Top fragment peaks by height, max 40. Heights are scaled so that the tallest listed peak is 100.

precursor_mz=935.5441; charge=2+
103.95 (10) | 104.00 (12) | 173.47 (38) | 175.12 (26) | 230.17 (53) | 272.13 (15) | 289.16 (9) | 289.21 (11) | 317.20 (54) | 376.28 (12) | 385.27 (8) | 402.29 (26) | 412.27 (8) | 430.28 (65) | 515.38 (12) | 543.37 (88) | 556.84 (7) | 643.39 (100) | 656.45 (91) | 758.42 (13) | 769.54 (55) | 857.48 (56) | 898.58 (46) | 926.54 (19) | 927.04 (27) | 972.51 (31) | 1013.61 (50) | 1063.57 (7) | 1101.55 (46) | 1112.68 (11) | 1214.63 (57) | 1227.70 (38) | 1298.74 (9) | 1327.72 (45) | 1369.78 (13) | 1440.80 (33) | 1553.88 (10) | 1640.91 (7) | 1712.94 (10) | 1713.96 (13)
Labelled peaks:
- y1, 175.12
- y2, 289.16
- y6, 643.39
- y7, 758.42
- y8, 857.48
- y9, 972.51
- y10, 1101.55
- y11, 1214.63
- y12, 1327.72
- y13, 1440.80
- y14, 1553.88
- b1, 317.20
- b2, 430.28
- b3, 543.37
- b4, 656.45
- b5, 769.54
- b6, 898.58
- b7, 1013.61
- b8, 1112.68
- b9, 1227.70
- b10, 1298.74
- b11, 1369.78
- y2-NH3, 272.13
- b2-H2O, 412.27
- a1, 289.21
- a2, 402.29
- a3, 515.38
- p-H2O++, 926.54
- p-NH3++, 927.04
- cleaved tag, 230.17
Best hit: (tmt)-SILLLEDVDAALVNR - 0.99
Modifications: a TMT 6/10/11-plex tag on the N-terminus
Calculated mass: 1869.0774 Da
Error: -2.0 ppm
Share of listed intensity explained: 90%
Backbone bonds with an ion: 13 of 14
Source protein: Putative mitochondrial chaperone protein (CTHT_0056430, G0SC96)
Protein positions: 347-361
Observed mass: 1869.074 Da
Order not fixed by the main ion series: L12-V13

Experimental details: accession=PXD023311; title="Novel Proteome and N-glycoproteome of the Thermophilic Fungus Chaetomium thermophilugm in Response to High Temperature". Material from Thermochaetoides thermophila was analysed. Recorded for this sample: strain: CGMCC 3.17990; material: mycelium; medium: CCM medium; time: 3 days growth; temperature: 30, 50 and 55 °C mixed in one TMT set; fraction: 1. Peptides were produced with trypsin as the protease. For these measurements the instrument was Q Exactive Plus and fragmentation was done by HCD.